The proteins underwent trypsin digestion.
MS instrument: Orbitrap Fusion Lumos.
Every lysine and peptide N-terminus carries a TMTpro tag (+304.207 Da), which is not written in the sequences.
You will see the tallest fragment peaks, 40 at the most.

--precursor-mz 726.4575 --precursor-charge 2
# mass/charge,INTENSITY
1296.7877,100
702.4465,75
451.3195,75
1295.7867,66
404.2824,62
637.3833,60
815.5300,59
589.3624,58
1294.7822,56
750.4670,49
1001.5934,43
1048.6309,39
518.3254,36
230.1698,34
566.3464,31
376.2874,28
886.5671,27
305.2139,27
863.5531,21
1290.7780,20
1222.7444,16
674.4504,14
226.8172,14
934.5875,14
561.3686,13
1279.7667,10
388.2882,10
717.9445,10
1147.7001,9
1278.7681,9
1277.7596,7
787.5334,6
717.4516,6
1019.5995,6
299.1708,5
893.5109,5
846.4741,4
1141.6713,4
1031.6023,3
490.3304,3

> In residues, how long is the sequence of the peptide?
Peptide length = 8 residues.

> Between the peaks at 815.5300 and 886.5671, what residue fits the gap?
The two peaks differ by 71.0371; this matches alanine (A), residue mass 71.0371.

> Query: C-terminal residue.
K, that is, lysine.

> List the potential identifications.
VNALLADK
Certainty: 0.99

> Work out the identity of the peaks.
int. NAL = 299.1708, cleaved tag = 305.2139, a1 = 376.2874, b1 = 404.2824, y1 = 451.3195, a2 = 490.3304, b2 = 518.3254, a3 = 561.3686, y2 = 566.3464, b3 = 589.3624, y3 = 637.3833, a4 = 674.4504, b4 = 702.4465, prec-H2O²⁺ = 717.4516, prec-NH3²⁺ = 717.9445, y4 = 750.4670, a5 = 787.5334, b5 = 815.5300, y5 = 863.5531, b6 = 886.5671, y6 = 934.5875, b7 = 1001.5934, y7-NH3 = 1031.6023, y7 = 1048.6309

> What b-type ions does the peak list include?
b1, b2, b3, b4, b5, b6 and b7.

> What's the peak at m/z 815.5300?
At m/z 815.5300: b5, corresponding to the first 5 residues (VNALL), charge 1+.

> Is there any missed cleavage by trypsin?
No.